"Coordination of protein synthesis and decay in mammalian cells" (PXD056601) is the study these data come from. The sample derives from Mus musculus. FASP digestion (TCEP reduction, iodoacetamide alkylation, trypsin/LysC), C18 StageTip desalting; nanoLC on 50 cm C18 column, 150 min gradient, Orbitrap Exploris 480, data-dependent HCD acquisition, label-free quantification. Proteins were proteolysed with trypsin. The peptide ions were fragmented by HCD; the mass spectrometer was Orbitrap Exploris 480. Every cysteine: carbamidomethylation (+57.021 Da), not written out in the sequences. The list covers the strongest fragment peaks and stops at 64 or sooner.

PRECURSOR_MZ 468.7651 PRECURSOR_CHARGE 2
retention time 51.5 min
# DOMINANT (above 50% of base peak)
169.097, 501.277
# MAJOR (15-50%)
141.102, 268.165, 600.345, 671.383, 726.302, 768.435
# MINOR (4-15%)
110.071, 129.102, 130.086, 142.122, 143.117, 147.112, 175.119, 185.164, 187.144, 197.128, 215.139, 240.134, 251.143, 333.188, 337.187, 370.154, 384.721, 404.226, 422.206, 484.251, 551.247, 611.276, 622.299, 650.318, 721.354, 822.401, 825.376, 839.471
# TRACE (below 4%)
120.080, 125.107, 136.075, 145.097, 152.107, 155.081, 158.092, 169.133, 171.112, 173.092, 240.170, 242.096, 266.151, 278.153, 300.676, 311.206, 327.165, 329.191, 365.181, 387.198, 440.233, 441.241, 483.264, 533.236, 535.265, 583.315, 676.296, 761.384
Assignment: PAPAVPTGAR
Reliability: confident
PTMs: none; Formula: C41H69N13O12; Precursor mass error: -3.4 ppm; Share of listed intensity explained: 68%; Cleavages seen: 7 of 9; Precursor neutral mass: 935.516 Da
Explained peaks:
141.102 → a(2)
143.117 → internal AV-CO
158.092 → y(1)-NH3
169.097 → b(2)
169.133 → internal VP-CO
171.112 → internal AV
175.119 → y(1)
197.128 → internal VP
240.134 → internal APA
251.143 → y(5)^2
266.151 → b(3)
268.165 → internal PAV
300.676 → y(6)^2
327.165 → internal PTGA
337.187 → b(4)
384.721 → y(8)^2
387.198 → y(4)-NH3
404.226 → y(4)
483.264 → y(5)-H2O
484.251 → y(5)-NH3
501.277 → y(5)
583.315 → y(6)-NH3
600.345 → y(6)
671.383 → y(7)
768.435 → y(8)
839.471 → y(9)